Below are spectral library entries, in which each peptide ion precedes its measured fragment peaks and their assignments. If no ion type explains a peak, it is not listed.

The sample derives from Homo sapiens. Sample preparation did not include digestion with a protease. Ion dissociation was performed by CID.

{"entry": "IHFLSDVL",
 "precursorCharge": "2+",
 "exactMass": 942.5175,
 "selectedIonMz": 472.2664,
 "ms2": {"812.430": [100, "b7"], "406.718": [42, "b7++"], "713.360": [13, "b6"], "511.302": [5, "b4"], "397.714": [4, "b7-H2O++"], "433.230": [4, "y4"], "231.170": [3, "y2"], "693.385": [2, "y6"], "598.336": [2, "b5"]}}
Estimated probability: 0.98